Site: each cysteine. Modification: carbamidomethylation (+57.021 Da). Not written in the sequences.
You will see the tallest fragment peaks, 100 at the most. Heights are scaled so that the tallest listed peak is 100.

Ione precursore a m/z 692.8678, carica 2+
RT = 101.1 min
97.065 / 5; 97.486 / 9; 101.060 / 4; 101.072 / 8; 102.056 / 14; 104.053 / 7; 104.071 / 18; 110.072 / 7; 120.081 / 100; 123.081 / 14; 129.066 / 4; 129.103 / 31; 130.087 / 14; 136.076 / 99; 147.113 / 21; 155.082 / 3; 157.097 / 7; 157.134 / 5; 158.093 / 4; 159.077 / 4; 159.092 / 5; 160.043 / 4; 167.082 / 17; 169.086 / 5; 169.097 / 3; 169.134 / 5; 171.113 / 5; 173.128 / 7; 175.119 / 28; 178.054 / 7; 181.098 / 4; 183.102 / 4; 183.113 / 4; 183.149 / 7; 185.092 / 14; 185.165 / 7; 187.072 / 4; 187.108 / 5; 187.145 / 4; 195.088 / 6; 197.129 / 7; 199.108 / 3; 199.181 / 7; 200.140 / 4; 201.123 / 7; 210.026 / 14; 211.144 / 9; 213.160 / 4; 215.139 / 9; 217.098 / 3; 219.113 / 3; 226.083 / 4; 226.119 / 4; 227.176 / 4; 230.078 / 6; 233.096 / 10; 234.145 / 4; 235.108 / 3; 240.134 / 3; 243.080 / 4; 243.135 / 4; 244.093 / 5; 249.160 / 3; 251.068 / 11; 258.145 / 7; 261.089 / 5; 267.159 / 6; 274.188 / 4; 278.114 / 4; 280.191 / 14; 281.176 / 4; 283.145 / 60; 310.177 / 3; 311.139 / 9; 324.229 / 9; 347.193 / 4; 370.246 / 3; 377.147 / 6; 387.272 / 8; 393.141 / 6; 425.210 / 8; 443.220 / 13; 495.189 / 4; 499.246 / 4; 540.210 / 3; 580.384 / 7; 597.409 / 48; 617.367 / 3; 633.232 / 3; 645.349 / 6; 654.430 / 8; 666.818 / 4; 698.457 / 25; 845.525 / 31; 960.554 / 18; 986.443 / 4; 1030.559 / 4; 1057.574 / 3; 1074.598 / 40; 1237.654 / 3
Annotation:
175.12: y1
274.19: y2
387.27: y3
597.41: y5
698.46: y6
845.53: y7
960.55: y8
1074.60: y9
1237.65: y10
311.14: b2
540.21: b4
158.09: y1-NH3
370.25: y3-NH3
580.38: y5-NH3
1057.57: y9-NH3
283.15: a2
171.11: int TP-CO
181.10: int TP-H2O
183.15: int PI-CO
185.17: int LV-CO
199.11: int TP
199.18: int IL-CO
211.14: int PI
213.16: int LV
227.18: int IL
230.08: int ND
278.11: int YN
324.23: int PIL
377.15: int NDF
393.14: int YND
120.08: immonium F
136.08: immonium Y
Top candidate: FYNDFTPILVR (very high, 99%)
Error: +1.7 ppm
Backbone bonds with an ion: 9 of 10
Neutral mass: 1383.721 Da
Order not fixed by the main ion series: P7-I8

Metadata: Digest: trypsin. Instrument = Q Exactive; fragmentation = HCD.